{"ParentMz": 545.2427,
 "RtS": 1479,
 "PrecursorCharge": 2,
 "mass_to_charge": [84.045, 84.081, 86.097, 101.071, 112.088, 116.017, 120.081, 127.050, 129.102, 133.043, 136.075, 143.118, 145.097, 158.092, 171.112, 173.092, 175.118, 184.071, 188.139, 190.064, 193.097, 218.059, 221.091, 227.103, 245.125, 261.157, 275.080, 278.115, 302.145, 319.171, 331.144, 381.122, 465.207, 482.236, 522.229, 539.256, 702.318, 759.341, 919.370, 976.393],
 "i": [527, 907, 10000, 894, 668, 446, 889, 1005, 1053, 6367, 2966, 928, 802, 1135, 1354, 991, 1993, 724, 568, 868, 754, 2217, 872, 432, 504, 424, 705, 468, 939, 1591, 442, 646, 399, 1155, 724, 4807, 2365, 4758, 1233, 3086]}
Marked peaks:
| m/z | ion |
|---|---|
| 175.118 | y_1 |
| 319.171 | y_3 |
| 482.236 | y_4 |
| 539.256 | y_5 |
| 702.318 | y_6 |
| 759.341 | y_7 |
| 919.370 | y_8 |
| 976.393 | y_9 |
| 171.112 | b_2 |
| 331.144 | b_3 |
| 158.092 | y_1-NH3 |
| 245.125 | y_2-NH3 |
| 302.145 | y_3-NH3 |
| 465.207 | y_4-NH3 |
| 522.229 | y_5-NH3 |
| 143.118 | a_2 |
| 190.064 | internal GC(cam)-CO |
| 193.097 | internal GY-CO |
| 218.059 | internal GC(cam) |
| 221.091 | internal GY |
| 275.080 | internal GC(cam)G |
| 278.115 | internal GYG |
| 381.122 | internal C(cam)GY |
| 86.097 | immonium L/I |
| 112.088 | immonium R-NH3 |
| 133.043 | immonium C(cam) |
| 136.075 | immonium Y |
Candidate: LGC(cam)GYGYGSR
Assignment confidence: firm
Other possibilities: none
Calculated mass: 1088.4709 Da; Bonds covered: 8 of 9; Protein match: Keratin-associated protein 6-1 (KRTAP6-1, Q3LI64); Neutral mass: 1088.471 Da; Residues whose order the peaks leave open: G8-S9

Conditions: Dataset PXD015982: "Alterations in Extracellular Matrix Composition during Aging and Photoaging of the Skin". The sample comes from Homo sapiens. The study examines how intrinsic aging and photoaging change the proteomic composition of the human dermal extracellular matrix. Skin from six donors in two groups (likely young and aged) was sampled at the hip, the inner arm (sun-protected) and the forearm (sun-exposed). Each sample was split into sequential cellular, soluble ECM and insoluble ECM fractions, which were analysed separately. Cryo-milled skin was extracted step-wise into a cellular fraction (NaCl/CHAPS), a soluble ECM fraction (chaotrope) and an insoluble ECM fraction (CNBr digest). Each fraction was digested by FASP with trypsin and analysed by nanoLC C18 120-min gradient on an LTQ Orbitrap Velos with top-20 CID. Conditions of this sample: material: skin, forearm (sun-exposed). Digestion of the proteins employed trypsin. MS instrument: LTQ Orbitrap Velos.